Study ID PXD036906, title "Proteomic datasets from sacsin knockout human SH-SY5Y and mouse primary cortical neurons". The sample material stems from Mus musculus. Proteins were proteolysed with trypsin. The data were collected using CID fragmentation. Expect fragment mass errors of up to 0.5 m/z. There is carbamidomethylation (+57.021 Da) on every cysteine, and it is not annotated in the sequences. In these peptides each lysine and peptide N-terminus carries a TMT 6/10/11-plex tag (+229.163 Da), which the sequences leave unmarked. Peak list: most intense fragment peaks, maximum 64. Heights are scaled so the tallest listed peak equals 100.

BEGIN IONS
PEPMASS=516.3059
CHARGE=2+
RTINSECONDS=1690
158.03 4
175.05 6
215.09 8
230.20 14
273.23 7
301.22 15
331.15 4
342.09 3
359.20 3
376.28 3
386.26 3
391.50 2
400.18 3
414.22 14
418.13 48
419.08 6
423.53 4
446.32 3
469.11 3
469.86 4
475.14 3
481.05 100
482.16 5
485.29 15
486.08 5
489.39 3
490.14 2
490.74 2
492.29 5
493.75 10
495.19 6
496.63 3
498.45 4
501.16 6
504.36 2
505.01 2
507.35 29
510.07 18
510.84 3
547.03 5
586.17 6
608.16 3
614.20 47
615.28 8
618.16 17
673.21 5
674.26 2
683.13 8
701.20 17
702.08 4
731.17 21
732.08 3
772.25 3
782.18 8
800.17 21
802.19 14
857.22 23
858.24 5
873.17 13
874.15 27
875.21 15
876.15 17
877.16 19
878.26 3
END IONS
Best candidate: ALAESVGR
Confidence: firm
Theoretical neutral mass: 1030.5974 Da; Matched intensity: 46%; Cleavages seen: 7 of 7; Source protein: C-Jun-amino-terminal kinase-interacting protein 1 (Mapk8ip1, Q9WVI9); Location: 678-685; Residues whose order the peaks leave open: none
Marked peaks:
418.13: y4
614.20: b4
507.35: precursor-H2O²⁺
857.22: b7
800.17: b6
731.17: y7
701.20: b5
618.16: y6
485.29: b3
301.22: b1
414.22: b2
615.28: b4+i
419.08: y4+i
175.05: y1
547.03: y5
858.24: b7+i
702.08: b5+i
331.15: y3
158.03: y1-NH3
386.26: a2
400.18: y4-H2O
732.08: y7+i